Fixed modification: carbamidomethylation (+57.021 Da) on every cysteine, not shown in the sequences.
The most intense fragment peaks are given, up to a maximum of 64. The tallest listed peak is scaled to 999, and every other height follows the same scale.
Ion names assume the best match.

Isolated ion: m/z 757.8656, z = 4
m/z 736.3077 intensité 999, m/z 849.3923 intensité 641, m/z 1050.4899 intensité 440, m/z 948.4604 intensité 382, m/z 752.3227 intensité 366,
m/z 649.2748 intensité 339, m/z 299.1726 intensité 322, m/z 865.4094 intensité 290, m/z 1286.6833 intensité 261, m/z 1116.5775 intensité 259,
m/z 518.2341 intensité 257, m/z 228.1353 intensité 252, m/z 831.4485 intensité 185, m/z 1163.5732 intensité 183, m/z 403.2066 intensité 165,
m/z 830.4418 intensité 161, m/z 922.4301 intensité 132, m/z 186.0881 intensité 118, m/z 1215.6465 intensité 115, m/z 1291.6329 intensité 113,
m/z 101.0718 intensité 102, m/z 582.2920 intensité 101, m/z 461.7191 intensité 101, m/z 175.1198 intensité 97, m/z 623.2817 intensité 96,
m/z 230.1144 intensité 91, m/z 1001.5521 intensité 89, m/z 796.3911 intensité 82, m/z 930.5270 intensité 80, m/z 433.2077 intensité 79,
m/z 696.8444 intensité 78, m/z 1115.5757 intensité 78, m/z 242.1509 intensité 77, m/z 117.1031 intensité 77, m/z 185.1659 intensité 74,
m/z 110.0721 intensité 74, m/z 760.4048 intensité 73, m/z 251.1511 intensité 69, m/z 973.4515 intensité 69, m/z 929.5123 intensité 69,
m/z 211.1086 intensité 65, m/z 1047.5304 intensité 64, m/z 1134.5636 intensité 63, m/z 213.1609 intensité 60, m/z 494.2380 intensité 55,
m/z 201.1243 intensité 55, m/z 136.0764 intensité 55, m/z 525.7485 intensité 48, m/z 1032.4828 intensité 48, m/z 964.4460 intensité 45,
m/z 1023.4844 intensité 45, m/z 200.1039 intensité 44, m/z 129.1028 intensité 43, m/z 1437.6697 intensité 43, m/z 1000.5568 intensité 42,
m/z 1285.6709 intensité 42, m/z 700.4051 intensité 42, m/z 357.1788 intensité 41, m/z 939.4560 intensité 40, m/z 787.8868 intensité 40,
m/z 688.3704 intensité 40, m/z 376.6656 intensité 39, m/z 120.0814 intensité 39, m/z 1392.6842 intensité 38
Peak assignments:
* 101.0718 = imm(Q)
* 110.0721 = imm(H)
* 175.1198 = y1+
* 185.1659 = int(VL-CO)
* 186.0881 = int(GQ)
* 200.1039 = int(QA)
* 201.1243 = int(LS)
* 213.1609 = int(VL)
* 228.1353 = int(LN)
* 230.1144 = int(QT)
* 242.1509 = int(QL)
* 251.1511 = b2+
* 299.1726 = int(LGQ)
* 357.1788 = int(LNE)
* 376.6656 = b6++
* 403.2066 = y3+
* 433.2077 = b7++
* 461.7191 = b8++
* 494.2380 = b4+
* 518.2341 = y4+
* 525.7485 = b9++
* 582.2920 = b10++
* 623.2817 = b5+
* 649.2748 = y5+
* 696.8444 = b12++
* 736.3077 = y6+
* 752.3227 = b6+
* 787.8868 = b14-NH3++
* 796.3911 = b14++
* 849.3923 = y7+
* 865.4094 = b7+
* 922.4301 = b8+
* 948.4604 = y8+
* 1032.4828 = b9-H2O+
* 1047.5304 = y9+
* 1050.4899 = b9+
* 1134.5636 = y10+
* 1163.5732 = b10+
* 1291.6329 = b11+
* 1392.6842 = b12+
* 1437.6697 = y13+
Best match: HLNEEELGQLQTQASDTSVVLSMDNNR, 0.99
Formula: C123H202N38O49S; Calculated mass: 3027.4204 Da; Mass error: +4.3 ppm; Bonds covered: 20 of 26; Species: Homo sapiens

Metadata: Taxon: Homo sapiens. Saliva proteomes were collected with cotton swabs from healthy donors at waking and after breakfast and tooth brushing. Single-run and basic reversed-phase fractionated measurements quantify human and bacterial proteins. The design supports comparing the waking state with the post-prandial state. Protein cleavage by trypsin. Ions fragmented via HCD.